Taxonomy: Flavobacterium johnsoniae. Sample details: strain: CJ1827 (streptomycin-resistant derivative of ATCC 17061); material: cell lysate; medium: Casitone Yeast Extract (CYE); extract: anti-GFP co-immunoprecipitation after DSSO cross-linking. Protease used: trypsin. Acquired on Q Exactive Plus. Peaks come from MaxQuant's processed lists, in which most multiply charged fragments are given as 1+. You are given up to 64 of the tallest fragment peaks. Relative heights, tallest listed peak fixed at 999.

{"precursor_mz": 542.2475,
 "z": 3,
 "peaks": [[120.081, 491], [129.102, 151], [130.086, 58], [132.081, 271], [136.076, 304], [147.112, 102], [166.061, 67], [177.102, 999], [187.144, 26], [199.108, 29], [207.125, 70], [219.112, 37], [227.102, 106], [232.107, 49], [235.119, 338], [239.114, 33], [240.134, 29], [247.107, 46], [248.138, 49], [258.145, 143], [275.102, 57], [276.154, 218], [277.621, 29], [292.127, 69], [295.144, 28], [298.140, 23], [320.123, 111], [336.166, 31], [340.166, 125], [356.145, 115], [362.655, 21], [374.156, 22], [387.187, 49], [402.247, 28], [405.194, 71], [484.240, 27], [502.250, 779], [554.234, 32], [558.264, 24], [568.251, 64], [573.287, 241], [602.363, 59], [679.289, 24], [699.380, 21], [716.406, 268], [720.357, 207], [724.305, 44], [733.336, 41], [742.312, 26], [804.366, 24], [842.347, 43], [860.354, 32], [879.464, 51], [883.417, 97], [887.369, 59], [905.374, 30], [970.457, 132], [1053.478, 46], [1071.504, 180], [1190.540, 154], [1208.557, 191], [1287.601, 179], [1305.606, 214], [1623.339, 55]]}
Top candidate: [Carbamidomethyl]-FDPHTSYFAPEEK, 45%; or FD[Carbamidomethyl]PHTSYFAPEEK, 30%
Interpreted peaks under the best match: 120.081 is F immonium, 129.102 is y1-H2O, 130.086 is y1-NH3, 136.076 is Y immonium, 147.112 is y1, 177.102 is a1, 199.108 is int(PE-CO), 207.125 is int(PH-CO), 219.112 is int(FA), 227.102 is int(PE), 235.119 is int(PH), 239.114 is int(HT), 258.145 is y2-H2O, 276.154 is y2, 277.621 is b4^2, 292.127 is a2, 298.140 is int(APE), 320.123 is b2, 336.166 is int(PHT), 356.145 is int(PEE), 362.655 is b6-H2O^2, 387.187 is y3-H2O, 405.194 is y3, 484.240 is y4-H2O, 502.250 is y4, 554.234 is b4, 573.287 is y5, 720.357 is y6, 724.305 is b6-H2O, 742.312 is b6, 883.417 is y7, 887.369 is b7-H2O, 905.374 is b7, 970.457 is y8, 1053.478 is y9-H2O, 1071.504 is y9, 1190.540 is y10-H2O, 1208.557 is y10, 1287.601 is y11-H2O, 1305.606 is y11